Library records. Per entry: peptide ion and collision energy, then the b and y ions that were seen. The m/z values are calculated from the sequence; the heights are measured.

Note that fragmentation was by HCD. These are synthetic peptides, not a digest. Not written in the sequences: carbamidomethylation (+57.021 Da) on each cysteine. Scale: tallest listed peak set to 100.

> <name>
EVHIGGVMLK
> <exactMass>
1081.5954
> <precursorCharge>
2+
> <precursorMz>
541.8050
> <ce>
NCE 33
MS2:
147.113  93.26 y1
229.118  4.10 b2
260.197  30.25 y2
366.177  64.45 b3
391.237  30.79 y3
427.749  100.00 y8++
477.284  8.60 y9++
490.306  3.55 y4
536.283  4.33 b5
547.327  6.80 y5
593.304  9.89 b6
604.349  93.31 y6
692.373  33.37 b7
717.433  59.91 y7
823.413  22.09 b8
854.492  25.39 y8
936.497  6.95 b9

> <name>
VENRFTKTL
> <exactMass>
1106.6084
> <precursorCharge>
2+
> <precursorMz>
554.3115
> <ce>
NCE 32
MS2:
132.102  16.74 y1
229.118  16.78 b2
233.150  51.32 y2
343.161  1.02 b3
361.245  6.37 y3
438.240  11.21 b7++
440.256  9.45 y7++
488.764  87.50 b8++
499.262  12.37 b4
504.777  5.77 y8++
609.361  1.87 y5
646.331  10.10 b5
747.378  39.65 b6
875.473  100.00 b7
879.505  17.05 y7
976.521  3.07 b8
1008.547  11.60 y8

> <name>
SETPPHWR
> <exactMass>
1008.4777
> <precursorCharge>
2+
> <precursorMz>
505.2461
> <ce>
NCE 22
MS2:
175.119  7.76 y1
217.082  43.21 b2
298.159  3.66 y4++
318.130  26.76 b3
346.685  100.00 y5++
361.198  7.71 y2
397.209  66.85 y6++
595.310  13.90 y4
649.294  3.52 b6
692.363  63.87 y5
793.410  26.10 y6
835.373  3.20 b7

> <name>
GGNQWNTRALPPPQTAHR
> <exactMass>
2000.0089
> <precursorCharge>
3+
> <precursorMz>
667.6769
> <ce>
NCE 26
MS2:
175.119  1.38 y1
355.191  4.35 y6++
403.717  13.23 y7++
452.243  100.00 y8++
457.715  1.95 b8++
493.234  13.18 b9++
549.776  12.59 b10++
598.302  14.65 b11++
646.828  8.22 b12++
709.374  14.62 y6
729.900  7.22 y13++
806.427  24.15 y7
822.940  9.36 y14++
886.969  1.78 y15++
903.480  69.43 y8
985.460  10.45 b9
1098.544  44.04 b10

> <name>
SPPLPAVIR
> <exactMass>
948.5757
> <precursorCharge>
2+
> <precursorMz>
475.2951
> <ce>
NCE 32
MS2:
175.119  3.94 y1
185.092  20.64 b2
278.184  6.25 y5++
282.145  9.31 b3
288.203  0.77 y2
334.726  0.50 y6++
383.253  2.35 y7++
387.271  0.75 y3
395.229  4.16 b4
431.779  21.02 y8++
458.309  1.69 y4
555.361  42.46 y5
668.445  7.14 y6
765.498  100.00 y7
862.551  0.55 y8

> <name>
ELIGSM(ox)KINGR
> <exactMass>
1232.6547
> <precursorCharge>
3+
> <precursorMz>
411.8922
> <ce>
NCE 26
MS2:
175.119  6.48 y1
243.134  6.45 b2
346.183  7.05 y3
367.703  5.33 y6++
411.219  9.56 y7++
439.729  100.00 y8++
459.267  9.19 y4
496.271  40.60 y9++
501.768  2.08 b9++
587.362  5.69 y5

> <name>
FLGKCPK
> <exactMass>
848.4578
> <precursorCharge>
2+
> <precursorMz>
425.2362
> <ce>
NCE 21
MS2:
147.113  27.98 y1
261.160  25.88 b2
295.160  14.33 y5++
351.702  17.64 y6++
589.313  100.00 y5
702.397  30.20 y6

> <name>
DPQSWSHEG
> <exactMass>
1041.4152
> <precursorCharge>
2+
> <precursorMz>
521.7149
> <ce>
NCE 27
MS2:
205.082  4.19 y2
213.087  31.32 b2
308.130  4.29 y5++
341.146  21.45 b3
342.141  29.79 y3
351.646  1.22 y6++
415.675  8.72 y7++
419.678  6.05 b7++
428.178  17.32 b4
429.173  53.37 y4
464.201  83.74 y8++
484.199  7.61 b8++
614.257  1.90 b5
615.252  36.08 y5
701.289  2.38 b6
702.284  100.00 y6
830.343  25.95 y7
838.348  2.81 b7
927.396  1.31 y8